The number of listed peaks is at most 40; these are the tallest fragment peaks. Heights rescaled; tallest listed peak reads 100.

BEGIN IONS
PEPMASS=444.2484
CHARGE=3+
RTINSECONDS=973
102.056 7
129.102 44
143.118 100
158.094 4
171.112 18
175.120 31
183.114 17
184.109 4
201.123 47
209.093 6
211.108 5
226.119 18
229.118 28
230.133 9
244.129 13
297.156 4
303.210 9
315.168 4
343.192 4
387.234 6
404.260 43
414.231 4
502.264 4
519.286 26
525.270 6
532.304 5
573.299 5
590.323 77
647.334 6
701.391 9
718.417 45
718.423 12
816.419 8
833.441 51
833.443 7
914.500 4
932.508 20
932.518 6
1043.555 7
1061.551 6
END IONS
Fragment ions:
175.120  y1
303.210  y2
404.260  y3
519.286  y4
590.323  y5
718.423  y6
833.443  y7
932.518  y8
1061.551  y9
171.112  b2
158.094  y1-NH3
387.234  y3-NH3
502.264  y4-NH3
573.299  y5-NH3
701.391  y6-NH3
816.419  y7-NH3
914.500  y8-H2O
1043.555  y9-H2O
143.118  a2
201.123  int VE-CO
211.108  int VE-H2O
229.118  int VE
244.129  int DK
315.168  int DKA
414.231  int VDKA
102.056  Imm-E
What it could be:
1. GIVEVDKADTKR	99%
Mods: none | Calculated mass: 1329.7252 Da | Backbone bonds with an ion: 10 of 11 | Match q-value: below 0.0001 | Protein's organism: Corynebacterium glutamicum | Stretches of unproven order: G1-I2

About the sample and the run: This sample is of Corynebacterium glutamicum ATCC 13032 origin. The study examines how the soil bacterium Corynebacterium glutamicum adjusts its proteome to iron limitation during growth in glucose minimal medium. Wild-type cells were grown with regular (36 µM) or low (1 µM) iron in biological triplicates, with technical replicates, and harvested in late exponential phase. They were analysed by shotgun nanoLC-MS/MS and SWATH-MS quantification. Sample conditions: strain: ATCC 13032; genotype: wild type; material: cells; medium: glucose minimal medium; time: late exponential phase; treatment: regular iron; dose: 36 µM iron. Digestion protease: trypsin. What were the spectra measured on? TripleTOF 6600.